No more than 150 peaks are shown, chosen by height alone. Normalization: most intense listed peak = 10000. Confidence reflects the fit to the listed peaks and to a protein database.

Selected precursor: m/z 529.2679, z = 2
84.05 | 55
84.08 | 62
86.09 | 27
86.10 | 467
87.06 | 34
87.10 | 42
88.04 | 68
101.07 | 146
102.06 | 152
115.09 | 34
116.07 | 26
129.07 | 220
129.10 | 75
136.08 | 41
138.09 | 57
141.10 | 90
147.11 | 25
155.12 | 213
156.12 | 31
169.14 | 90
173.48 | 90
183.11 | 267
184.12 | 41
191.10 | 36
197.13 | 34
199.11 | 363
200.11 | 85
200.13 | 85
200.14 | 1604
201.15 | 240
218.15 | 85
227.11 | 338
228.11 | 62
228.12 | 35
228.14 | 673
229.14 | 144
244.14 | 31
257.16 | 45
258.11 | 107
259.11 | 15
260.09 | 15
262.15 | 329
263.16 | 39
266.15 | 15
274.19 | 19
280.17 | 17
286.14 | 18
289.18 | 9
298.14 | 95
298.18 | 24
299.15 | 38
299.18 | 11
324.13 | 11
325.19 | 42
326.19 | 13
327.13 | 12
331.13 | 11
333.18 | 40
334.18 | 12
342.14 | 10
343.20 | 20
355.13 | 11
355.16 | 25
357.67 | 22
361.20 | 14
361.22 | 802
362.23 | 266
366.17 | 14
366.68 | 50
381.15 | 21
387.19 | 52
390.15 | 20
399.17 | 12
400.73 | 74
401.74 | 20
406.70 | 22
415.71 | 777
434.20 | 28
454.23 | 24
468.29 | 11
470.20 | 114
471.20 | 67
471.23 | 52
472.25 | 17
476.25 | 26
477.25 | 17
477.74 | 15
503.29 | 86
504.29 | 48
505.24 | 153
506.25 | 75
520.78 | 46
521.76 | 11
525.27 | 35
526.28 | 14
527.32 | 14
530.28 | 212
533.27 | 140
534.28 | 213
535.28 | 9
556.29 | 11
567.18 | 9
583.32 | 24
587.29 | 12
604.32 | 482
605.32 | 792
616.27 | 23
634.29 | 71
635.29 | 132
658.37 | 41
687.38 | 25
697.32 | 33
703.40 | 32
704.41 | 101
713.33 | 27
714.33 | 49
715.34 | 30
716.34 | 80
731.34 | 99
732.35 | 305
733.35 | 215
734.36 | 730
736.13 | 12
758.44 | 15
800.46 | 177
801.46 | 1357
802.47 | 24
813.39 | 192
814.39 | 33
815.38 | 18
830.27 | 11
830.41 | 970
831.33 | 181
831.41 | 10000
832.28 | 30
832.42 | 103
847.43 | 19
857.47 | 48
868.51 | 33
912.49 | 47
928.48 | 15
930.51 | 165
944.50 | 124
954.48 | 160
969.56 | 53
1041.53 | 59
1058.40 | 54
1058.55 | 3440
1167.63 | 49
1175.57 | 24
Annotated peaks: y2 +RV at 274.19, y3 +S at 361.22, y4 +D at 476.25, y5 +G at 533.27, y6 +A at 604.32, y8 +PE at 830.41, y8^2 at 415.71, y9^2 +L at 472.25, b2 +NL at 228.14, b3 +P at 325.19, b4 +E at 454.23, b5 +A at 525.27, b7 +GD at 697.32, y2-NH3 at 257.16, y8-NH3 at 813.39, y8-H2O^2 at 406.70, a1 at 87.06, a2 at 200.14, int. EAG at 258.11, int. GDS at 260.09, int. PEA at 298.14, int. AGDS at 331.13, int. PEAG at 355.16, int. PEAGD at 470.20, E-H2O immonium at 84.05, L/I immonium at 86.10, D immonium at 88.04, E immonium at 102.06, L/I immonium+i at 87.10, a2+i at 201.15, b2+i at 229.14, int. EAG+i at 259.11, int. PEA+i at 299.15, b3+i at 326.19, y3+i at 362.23, int. PEAGD+i at 471.20, y4+i at 477.25, b5+i at 526.28, y8-NH3+i at 814.39
Ranking: {"NLPEAGDSRV": "strong, 90%"}
Modifications: none | Molecular formula: C43H72N14O17 | Precursor mass error: +1.2 ppm | Explained intensity: 25% | Protein: Ubiquitin-conjugating enzyme E2 T (UBE2T, Q9NPD8) | Residues: 165-174 | Species: Homo sapiens | Neutral mass: 1056.521 Da | Residues the ladder does not order: R9-V10

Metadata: Source organism: Homo sapiens. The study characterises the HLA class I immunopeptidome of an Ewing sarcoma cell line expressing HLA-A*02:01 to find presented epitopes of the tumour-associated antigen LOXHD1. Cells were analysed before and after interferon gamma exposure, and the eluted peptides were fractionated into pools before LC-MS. Conditions of this sample: run type: fraction series; strain: SK-N-MC expressing HLA-A*02:01; material: cells; health: Ewing sarcoma; treatment: untreated; extract: HLA class I peptides (bb7.2 immunoprecipitation); fraction: 2. The spectra come from peptides that were not subjected to protease digestion. The instrument in this experiment was Orbitrap Fusion.